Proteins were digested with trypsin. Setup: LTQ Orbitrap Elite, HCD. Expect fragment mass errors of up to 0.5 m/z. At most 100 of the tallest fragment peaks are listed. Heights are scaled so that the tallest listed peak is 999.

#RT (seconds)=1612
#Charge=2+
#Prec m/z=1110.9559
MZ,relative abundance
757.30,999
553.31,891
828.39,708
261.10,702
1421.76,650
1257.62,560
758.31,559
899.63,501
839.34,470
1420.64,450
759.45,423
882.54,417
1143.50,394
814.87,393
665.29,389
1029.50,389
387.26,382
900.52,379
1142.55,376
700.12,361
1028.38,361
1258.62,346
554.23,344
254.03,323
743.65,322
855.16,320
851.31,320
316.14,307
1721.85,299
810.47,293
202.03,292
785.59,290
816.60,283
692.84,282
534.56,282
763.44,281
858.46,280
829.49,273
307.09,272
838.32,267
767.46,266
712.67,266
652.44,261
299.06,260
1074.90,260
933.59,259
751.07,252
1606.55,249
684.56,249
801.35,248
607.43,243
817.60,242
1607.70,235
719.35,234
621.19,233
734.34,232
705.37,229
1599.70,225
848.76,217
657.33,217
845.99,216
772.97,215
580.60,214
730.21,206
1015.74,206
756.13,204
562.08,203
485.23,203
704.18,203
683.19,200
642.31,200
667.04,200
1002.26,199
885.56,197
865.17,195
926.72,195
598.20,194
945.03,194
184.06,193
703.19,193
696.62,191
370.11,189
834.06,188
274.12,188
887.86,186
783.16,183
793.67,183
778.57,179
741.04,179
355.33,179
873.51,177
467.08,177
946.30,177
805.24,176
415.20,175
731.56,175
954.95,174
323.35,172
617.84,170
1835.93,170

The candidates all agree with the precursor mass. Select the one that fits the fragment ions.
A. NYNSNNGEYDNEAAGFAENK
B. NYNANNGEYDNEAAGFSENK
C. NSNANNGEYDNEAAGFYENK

Choose C, NSNANNGEYDNEAAGFYENK.

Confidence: high
Peak annotations: 261.10: y2, 553.31: y4, 700.12: y5, 757.30: y6, 828.39: y7, 899.63: y8, 1028.38: y9, 1142.55: y10, 1257.62: y11, 1420.64: y12, 1606.55: y14, 202.03: b2, 316.14: b3, 387.26: b4, 801.35: b8, 810.47: y7-18, 184.06: b2-18, 299.06: b3-17, 370.11: b4-17, 598.20: b6-17, 946.30: b9-18, 554.23: y4 isotope, 758.31: y6 isotope, 829.49: y7 isotope, 1258.62: y11 isotope, 1607.70: y14 isotope